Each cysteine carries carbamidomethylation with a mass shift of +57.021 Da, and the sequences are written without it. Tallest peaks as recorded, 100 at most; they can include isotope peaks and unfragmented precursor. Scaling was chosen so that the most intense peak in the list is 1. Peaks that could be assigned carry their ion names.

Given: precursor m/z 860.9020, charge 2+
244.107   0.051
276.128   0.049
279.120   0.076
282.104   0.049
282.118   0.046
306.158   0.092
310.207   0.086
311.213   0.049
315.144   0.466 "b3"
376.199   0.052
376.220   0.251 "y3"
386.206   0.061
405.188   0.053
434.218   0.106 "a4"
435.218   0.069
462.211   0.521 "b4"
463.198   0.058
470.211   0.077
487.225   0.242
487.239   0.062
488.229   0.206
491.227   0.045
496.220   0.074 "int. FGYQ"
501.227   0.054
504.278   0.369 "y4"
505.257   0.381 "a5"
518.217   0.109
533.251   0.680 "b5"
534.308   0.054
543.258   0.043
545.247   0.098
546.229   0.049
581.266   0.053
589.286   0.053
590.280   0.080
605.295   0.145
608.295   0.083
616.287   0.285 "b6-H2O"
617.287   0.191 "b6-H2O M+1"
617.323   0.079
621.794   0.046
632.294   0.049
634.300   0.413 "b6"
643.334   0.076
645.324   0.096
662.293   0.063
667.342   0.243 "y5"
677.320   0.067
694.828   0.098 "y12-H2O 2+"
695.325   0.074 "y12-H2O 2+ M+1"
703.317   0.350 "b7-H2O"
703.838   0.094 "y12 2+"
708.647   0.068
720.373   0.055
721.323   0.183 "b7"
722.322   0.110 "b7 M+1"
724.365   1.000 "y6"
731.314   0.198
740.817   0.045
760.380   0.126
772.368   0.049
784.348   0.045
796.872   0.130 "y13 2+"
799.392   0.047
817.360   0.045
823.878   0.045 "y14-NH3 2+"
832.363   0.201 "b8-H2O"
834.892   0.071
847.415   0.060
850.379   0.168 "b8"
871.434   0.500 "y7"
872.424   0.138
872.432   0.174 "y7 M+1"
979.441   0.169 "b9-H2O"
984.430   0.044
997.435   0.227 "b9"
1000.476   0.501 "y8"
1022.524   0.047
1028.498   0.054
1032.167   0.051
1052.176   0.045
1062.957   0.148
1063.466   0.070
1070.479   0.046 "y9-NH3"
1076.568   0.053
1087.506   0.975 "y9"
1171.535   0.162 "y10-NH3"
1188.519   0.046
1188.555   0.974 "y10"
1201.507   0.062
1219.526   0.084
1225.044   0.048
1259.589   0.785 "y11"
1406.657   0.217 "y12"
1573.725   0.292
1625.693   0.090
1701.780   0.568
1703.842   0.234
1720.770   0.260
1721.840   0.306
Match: GAWFATSQ[Deamidated]FGYQQTK
ID confidence: 0.99
Lower-ranked matches: none
PTMs: deamidation on Q8
Elemental formula: C80H109N19O24
Explained intensity: 64%
Order not shown by the fragments: G1-A2, Q13-K15

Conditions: The sample analysed here came from Flavobacterium johnsoniae. Sample conditions: medium: CYE medium. Digestion was done with trypsin. Source instrument: timsTOF Pro.